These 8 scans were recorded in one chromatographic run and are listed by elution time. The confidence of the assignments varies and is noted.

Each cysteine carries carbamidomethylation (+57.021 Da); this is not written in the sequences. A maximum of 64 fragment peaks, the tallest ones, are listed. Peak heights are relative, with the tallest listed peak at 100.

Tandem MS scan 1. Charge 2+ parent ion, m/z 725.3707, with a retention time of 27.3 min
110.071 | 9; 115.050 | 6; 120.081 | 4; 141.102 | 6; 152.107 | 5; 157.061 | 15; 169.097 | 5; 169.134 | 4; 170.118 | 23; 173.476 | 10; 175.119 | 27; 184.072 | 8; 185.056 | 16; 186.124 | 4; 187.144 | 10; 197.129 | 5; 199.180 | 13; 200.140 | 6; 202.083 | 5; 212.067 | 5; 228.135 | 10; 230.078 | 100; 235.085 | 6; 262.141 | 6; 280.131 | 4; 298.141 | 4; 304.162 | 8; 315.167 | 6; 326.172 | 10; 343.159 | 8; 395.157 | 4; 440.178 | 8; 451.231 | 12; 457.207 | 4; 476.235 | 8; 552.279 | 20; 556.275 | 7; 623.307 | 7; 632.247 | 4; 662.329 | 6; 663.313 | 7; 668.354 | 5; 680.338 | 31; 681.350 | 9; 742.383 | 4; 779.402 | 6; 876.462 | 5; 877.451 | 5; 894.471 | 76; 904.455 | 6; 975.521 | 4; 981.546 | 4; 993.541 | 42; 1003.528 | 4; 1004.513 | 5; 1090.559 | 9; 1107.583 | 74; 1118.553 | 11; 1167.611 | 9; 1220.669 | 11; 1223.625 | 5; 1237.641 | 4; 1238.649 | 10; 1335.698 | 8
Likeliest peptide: DNINVK[hydroxyisobutyryl]QTFER
Confidence in the match: good
Modified residues: hydroxyisobutyrylation on K6
Calculated mass: 1448.7260 Da
Cleavages seen: 9 of 10
Peak labels: 120.081 -> imm(F); 175.119 -> y1; 200.140 -> internal NI-CO; 202.083 -> a2; 212.067 -> b2-H2O; 228.135 -> internal NI; 230.078 -> b2; 304.162 -> y2; 315.167 -> a3; 343.159 -> b3; 440.178 -> b4-NH3; 451.231 -> y3; 457.207 -> b4; 552.279 -> y4; 556.275 -> b5; 662.329 -> y5-H2O; 663.313 -> y5-NH3; 680.338 -> y5; 876.462 -> y6-H2O; 877.451 -> y6-NH3; 894.471 -> y6; 975.521 -> y7-H2O; 993.541 -> y7; 1090.559 -> y8-NH3; 1107.583 -> y8; 1220.669 -> y9

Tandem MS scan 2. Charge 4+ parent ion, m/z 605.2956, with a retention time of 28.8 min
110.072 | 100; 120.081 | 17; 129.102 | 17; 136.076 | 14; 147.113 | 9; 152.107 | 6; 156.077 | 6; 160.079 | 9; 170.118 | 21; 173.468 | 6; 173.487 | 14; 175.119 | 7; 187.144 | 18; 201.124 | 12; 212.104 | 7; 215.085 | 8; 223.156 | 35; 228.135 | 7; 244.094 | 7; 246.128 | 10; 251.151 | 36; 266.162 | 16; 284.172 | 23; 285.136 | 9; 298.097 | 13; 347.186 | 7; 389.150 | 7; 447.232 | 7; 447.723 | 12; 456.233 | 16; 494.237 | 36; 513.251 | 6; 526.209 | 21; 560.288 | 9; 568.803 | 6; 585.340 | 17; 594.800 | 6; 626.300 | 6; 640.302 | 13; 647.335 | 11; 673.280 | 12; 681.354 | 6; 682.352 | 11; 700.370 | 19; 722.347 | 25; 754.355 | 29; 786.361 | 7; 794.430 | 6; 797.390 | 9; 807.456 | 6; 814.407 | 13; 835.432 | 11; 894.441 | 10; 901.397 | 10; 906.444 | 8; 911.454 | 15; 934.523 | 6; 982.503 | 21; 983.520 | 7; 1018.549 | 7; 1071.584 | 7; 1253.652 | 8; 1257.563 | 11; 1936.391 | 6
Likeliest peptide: HLNEIDLFHCIDPNDSK[hydroxyisobutyryl]HK
Confidence in the match: good
Modified residues: hydroxyisobutyrylation on K17
Calculated mass: 2417.1434 Da
Cleavages seen: 13 of 18
Peak labels: 110.072 -> imm(H); 120.081 -> imm(F); 129.102 -> y1-H2O; 147.113 -> y1; 212.104 -> internal PN; 223.156 -> a2; 228.135 -> internal LN; 244.094 -> internal NE; 251.151 -> b2; 266.162 -> y2-H2O; 284.172 -> y2; 285.136 -> internal FH; 298.097 -> internal HC; 347.186 -> b3-H2O; 389.150 -> internal CID; 447.232 -> y7-H2O(2+); 447.723 -> y7-NH3(2+); 456.233 -> y7(2+); 494.237 -> b4; 526.209 -> internal HCID; 560.288 -> b9(2+); 585.340 -> y4; 640.302 -> b10(2+); 682.352 -> y5-H2O; 700.370 -> y5; 722.347 -> b6; 754.355 -> b12(2+); 814.407 -> y6; 835.432 -> b7; 894.441 -> y7-NH3; 911.454 -> y7; 982.503 -> b8

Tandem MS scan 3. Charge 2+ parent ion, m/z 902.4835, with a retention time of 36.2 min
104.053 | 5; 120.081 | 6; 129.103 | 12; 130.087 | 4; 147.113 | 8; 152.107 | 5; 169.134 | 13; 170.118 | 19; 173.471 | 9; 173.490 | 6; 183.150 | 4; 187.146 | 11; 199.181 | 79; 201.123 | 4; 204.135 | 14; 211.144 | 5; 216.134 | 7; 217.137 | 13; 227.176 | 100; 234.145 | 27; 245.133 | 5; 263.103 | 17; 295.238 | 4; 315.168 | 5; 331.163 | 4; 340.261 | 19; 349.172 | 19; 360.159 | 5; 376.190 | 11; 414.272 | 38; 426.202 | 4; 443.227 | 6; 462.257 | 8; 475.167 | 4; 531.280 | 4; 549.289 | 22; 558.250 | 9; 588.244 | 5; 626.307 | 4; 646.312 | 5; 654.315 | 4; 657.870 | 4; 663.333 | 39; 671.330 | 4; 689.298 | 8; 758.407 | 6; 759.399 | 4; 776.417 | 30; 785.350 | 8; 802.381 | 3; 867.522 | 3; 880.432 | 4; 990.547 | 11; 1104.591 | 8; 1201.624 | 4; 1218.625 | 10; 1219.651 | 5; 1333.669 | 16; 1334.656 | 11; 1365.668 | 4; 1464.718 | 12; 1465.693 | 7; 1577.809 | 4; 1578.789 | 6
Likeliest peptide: ILLMDNNK[hydroxyisobutyryl]LNSLDSK
Confidence in the match: good
Modified residues: hydroxyisobutyrylation on K8
Calculated mass: 1802.9448 Da
Cleavages seen: 13 of 14
Peak labels: 104.053 -> imm(M); 129.103 -> y1-H2O; 130.087 -> y1-NH3; 147.113 -> y1; 199.181 -> a2; 201.123 -> internal SL; 216.134 -> y2-H2O; 217.137 -> internal LM-CO; 227.176 -> b2; 234.145 -> y2; 245.133 -> internal LM; 315.168 -> internal LNS; 331.163 -> y3-H2O; 340.261 -> b3; 349.172 -> y3; 360.159 -> internal LMD; 443.227 -> internal NNK[hydroxyisobutyryl]; 462.257 -> y4; 531.280 -> y5-H2O; 549.289 -> y5; 558.250 -> internal DNNK[hydroxyisobutyryl]; 646.312 -> y6-NH3; 663.333 -> y6; 758.407 -> y7-H2O; 776.417 -> y7; 990.547 -> y8; 1104.591 -> y9; 1218.625 -> y10; 1333.669 -> y11

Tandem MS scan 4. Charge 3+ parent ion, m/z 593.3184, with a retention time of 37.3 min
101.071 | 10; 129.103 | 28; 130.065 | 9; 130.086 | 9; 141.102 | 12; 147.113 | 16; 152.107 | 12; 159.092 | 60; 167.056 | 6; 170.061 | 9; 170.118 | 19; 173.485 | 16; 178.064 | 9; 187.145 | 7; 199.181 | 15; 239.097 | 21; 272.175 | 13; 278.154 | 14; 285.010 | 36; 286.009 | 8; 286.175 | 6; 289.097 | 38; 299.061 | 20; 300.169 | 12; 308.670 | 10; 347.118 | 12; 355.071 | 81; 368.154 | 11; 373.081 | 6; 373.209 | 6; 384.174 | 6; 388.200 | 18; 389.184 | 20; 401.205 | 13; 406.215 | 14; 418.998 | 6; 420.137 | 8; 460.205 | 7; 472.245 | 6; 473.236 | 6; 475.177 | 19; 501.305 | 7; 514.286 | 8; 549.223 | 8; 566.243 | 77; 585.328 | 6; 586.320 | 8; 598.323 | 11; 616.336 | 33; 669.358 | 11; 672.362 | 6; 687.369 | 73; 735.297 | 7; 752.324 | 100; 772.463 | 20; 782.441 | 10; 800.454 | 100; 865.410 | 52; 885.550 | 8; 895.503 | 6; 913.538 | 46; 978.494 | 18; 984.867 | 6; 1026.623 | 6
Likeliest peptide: K[hydroxyisobutyryl]SAKDALLLWCQMK
Confidence in the match: tentative
Not ruled out: KSAK[hydroxyisobutyryl]DALLLWCQMK [tentative]
The doubt is over which residue is modified.
Peak labels for the first candidate: 101.071 -> imm(Q); 129.103 -> y1-H2O; 130.086 -> y1-NH3; 147.113 -> y1; 159.092 -> imm(W); 187.145 -> a1; 272.175 -> internal LW-CO; 278.154 -> y2; 289.097 -> internal CQ; 300.169 -> internal LW; 308.670 -> b5(2+); 347.118 -> internal WC; 368.154 -> y5-NH3(2+); 373.209 -> b3; 388.200 -> y3-H2O; 389.184 -> y3-NH3; 406.215 -> y3; 420.137 -> internal CQM; 460.205 -> internal LWC; 475.177 -> internal WCQ; 501.305 -> b4; 549.223 -> y4-NH3; 566.243 -> y4; 598.323 -> b5-H2O; 616.336 -> b5; 669.358 -> b6-H2O; 687.369 -> b6; 735.297 -> y5-NH3; 752.324 -> y5; 772.463 -> a7; 782.441 -> b7-H2O; 800.454 -> b7; 865.410 -> y6; 913.538 -> b8; 978.494 -> y7; 1026.623 -> b9

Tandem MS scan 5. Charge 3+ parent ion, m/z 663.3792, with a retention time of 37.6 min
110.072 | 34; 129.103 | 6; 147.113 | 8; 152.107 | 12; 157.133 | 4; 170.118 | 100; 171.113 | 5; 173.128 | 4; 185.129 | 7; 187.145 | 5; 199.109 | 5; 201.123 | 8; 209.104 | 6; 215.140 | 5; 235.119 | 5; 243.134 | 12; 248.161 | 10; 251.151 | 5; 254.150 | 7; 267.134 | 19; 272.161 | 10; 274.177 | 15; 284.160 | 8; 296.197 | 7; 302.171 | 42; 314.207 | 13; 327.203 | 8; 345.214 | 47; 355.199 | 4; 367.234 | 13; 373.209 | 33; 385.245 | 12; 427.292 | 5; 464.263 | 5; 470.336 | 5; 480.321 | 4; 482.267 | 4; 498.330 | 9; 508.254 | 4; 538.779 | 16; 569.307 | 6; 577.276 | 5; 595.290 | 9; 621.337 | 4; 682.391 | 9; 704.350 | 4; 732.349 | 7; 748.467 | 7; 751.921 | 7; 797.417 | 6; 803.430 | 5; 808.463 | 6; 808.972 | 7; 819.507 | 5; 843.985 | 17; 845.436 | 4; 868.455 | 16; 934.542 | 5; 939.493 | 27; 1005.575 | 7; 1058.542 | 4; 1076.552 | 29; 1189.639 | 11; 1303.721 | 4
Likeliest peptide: SK[hydroxyisobutyryl]ALSLLLHAADISHPTK
Confidence in the match: good
Modified residues: hydroxyisobutyrylation on K2
Calculated mass: 1987.1102 Da
Cleavages seen: 13 of 17
Peak labels: 110.072 -> imm(H); 129.103 -> y1-H2O; 147.113 -> y1; 157.133 -> internal AL-CO; 171.113 -> internal PT-CO; 173.128 -> internal LS-CO; 185.129 -> internal AL; 199.109 -> internal PT; 201.123 -> internal LS; 209.104 -> internal HA; 235.119 -> internal HP; 248.161 -> y2; 251.151 -> internal LH; 254.150 -> internal ALS-H2O; 272.161 -> internal ALS; 274.177 -> a2; 284.160 -> b2-H2O; 296.197 -> internal LSL-H2O; 302.171 -> b2; 314.207 -> internal LSL; 327.203 -> y3-H2O; 345.214 -> y3; 355.199 -> b3-H2O; 373.209 -> b3; 385.245 -> internal ALSL; 427.292 -> internal LSLL; 464.263 -> y4-H2O; 538.779 -> y10(2+); 569.307 -> y5; 682.391 -> y6; 751.921 -> y14(2+); 797.417 -> y7; 808.463 -> y15(2+); 808.972 -> y15(2+) 13C; 843.985 -> y16(2+); 868.455 -> y8; 939.493 -> y9; 1058.542 -> y10-H2O; 1076.552 -> y10; 1189.639 -> y11

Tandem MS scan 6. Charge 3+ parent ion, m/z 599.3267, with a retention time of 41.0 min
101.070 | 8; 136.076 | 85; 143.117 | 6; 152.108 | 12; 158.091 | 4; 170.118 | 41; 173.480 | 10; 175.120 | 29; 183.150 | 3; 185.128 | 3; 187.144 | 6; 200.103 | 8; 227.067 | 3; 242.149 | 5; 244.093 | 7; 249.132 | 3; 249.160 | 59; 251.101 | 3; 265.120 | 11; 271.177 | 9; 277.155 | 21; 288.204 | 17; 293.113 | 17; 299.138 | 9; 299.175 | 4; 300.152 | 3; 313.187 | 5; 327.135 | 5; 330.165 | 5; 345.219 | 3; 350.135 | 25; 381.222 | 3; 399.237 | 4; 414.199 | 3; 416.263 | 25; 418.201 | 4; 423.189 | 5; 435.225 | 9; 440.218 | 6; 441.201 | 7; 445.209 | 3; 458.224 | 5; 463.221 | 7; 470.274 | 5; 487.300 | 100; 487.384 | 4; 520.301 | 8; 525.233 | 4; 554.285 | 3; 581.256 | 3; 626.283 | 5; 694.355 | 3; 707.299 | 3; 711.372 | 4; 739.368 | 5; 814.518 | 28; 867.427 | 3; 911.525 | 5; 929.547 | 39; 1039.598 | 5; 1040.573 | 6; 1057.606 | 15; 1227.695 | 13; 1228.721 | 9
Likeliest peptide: LYYEGLQDK[hydroxyisobutyryl]LAQIR
Confidence in the match: good
Modified residues: hydroxyisobutyrylation on K9
Calculated mass: 1794.9516 Da
Cleavages seen: 10 of 13
Peak labels: 101.070 -> imm(Q); 136.076 -> imm(Y); 158.091 -> y1-NH3; 175.120 -> y1; 185.128 -> internal LA; 200.103 -> internal AQ; 242.149 -> internal LQ; 244.093 -> internal QD; 249.160 -> a2; 265.120 -> internal YE-CO; 271.177 -> y2-NH3; 277.155 -> b2; 288.204 -> y2; 293.113 -> internal YE; 299.138 -> internal YY-CO; 299.175 -> internal GLQ; 313.187 -> internal LAQ; 327.135 -> internal YY; 330.165 -> internal DK[hydroxyisobutyryl]; 350.135 -> internal YEG; 399.237 -> y3-NH3; 414.199 -> internal GLQD; 416.263 -> y3; 440.218 -> b3; 458.224 -> internal QDK[hydroxyisobutyryl]; 463.221 -> internal YEGL; 470.274 -> y4-NH3; 487.300 -> y4; 520.301 -> y8-H2O(2+); 626.283 -> b5; 711.372 -> a6; 739.368 -> b6; 814.518 -> y6; 867.427 -> b7; 911.525 -> y7-H2O; 929.547 -> y7; 1039.598 -> y8-H2O; 1040.573 -> y8-NH3; 1057.606 -> y8

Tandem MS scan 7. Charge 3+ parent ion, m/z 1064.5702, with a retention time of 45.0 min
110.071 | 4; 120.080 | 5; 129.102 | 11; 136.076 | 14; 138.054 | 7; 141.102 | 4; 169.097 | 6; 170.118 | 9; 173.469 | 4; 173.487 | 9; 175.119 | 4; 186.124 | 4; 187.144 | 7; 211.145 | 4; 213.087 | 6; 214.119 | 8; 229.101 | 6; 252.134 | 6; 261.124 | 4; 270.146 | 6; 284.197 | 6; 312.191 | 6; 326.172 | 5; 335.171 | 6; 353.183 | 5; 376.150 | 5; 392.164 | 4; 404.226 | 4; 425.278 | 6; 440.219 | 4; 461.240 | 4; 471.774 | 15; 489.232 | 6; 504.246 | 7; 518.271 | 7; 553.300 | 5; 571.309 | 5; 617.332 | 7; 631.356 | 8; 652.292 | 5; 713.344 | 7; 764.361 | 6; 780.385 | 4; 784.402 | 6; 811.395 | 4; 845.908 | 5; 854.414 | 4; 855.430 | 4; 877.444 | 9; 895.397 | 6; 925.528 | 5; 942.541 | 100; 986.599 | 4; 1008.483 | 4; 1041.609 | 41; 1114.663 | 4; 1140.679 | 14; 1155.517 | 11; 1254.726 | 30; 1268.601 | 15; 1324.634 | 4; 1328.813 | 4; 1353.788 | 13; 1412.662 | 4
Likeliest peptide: LPDYKPYPMYPATTSLVNVVPK[hydroxyisobutyryl]LNATGR
Confidence in the match: good
Modified residues: hydroxyisobutyrylation on K22
Calculated mass: 3190.6737 Da
Cleavages seen: 15 of 27
Peak labels: 136.076 -> imm(Y); 141.102 -> internal PA-CO; 169.097 -> internal PA; 175.119 -> y1; 186.124 -> internal VN-CO; 211.145 -> b2; 213.087 -> internal PD; 214.119 -> internal VN; 229.101 -> internal PM; 252.134 -> internal PAT-H2O; 261.124 -> internal PY; 270.146 -> internal PAT; 284.197 -> internal PK[hydroxyisobutyryl]-CO; 312.191 -> internal PK[hydroxyisobutyryl]; 326.172 -> b3; 376.150 -> internal PDY; 392.164 -> internal YPM; 404.226 -> y4; 425.278 -> internal PK[hydroxyisobutyryl]L; 461.240 -> a4; 471.774 -> y8(2+); 489.232 -> b4; 504.246 -> internal PDYK; 518.271 -> y5; 571.309 -> internal PATTSL; 617.332 -> b5; 631.356 -> y6; 764.361 -> internal PDYKPY; 811.395 -> b14-NH3(2+); 854.414 -> b15-H2O(2+); 877.444 -> b7; 942.541 -> y8; 1041.609 -> y9; 1140.679 -> y10; 1254.726 -> y11; 1268.601 -> b10; 1353.788 -> y12

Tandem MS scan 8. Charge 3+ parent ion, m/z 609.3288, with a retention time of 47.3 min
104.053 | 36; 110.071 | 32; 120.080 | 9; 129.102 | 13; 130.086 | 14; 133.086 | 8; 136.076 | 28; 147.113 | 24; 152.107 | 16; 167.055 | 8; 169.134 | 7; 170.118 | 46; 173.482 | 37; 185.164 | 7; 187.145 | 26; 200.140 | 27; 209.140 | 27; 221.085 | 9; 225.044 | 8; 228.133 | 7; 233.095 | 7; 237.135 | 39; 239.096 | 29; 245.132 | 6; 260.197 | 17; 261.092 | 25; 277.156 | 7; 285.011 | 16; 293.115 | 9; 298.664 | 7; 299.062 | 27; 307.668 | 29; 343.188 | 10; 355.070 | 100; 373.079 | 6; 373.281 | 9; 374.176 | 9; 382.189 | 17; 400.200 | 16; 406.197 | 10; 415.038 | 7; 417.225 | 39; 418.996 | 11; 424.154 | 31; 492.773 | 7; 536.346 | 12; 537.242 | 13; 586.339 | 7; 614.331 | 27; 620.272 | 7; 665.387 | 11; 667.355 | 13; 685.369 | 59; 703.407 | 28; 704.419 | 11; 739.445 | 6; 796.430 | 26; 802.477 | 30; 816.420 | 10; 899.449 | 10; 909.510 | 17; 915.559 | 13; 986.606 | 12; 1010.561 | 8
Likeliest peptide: HVYK[hydroxyisobutyryl]AMTLMEYLIK
Confidence in the match: good
Modified residues: hydroxyisobutyrylation on K4
Calculated mass: 1824.9518 Da
Cleavages seen: 12 of 13
Peak labels: 104.053 -> imm(M); 110.071 -> imm(H); 129.102 -> y1-H2O; 130.086 -> y1-NH3; 136.076 -> imm(Y); 147.113 -> y1; 187.145 -> y3(2+); 209.140 -> a2; 233.095 -> internal MT; 237.135 -> b2; 245.132 -> internal LM; 260.197 -> y2; 261.092 -> internal ME; 277.156 -> internal YL; 293.115 -> internal EY; 298.664 -> b4-H2O(2+); 307.668 -> b4(2+); 343.188 -> b5(2+); 373.281 -> y3; 374.176 -> internal LME; 382.189 -> b3-H2O; 400.200 -> b3; 406.197 -> internal EYL; 424.154 -> internal MEY; 536.346 -> y4; 537.242 -> internal LMEY; 586.339 -> a4; 614.331 -> b4; 665.387 -> y5; 667.355 -> b5-H2O; 685.369 -> b5; 796.430 -> y6; 899.449 -> b7-H2O; 909.510 -> y7; 1010.561 -> y8

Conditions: The sample was sourced from Mus musculus. Protease for the digest: trypsin. Peptides were fragmented with HCD and the spectra were recorded on Q Exactive Plus.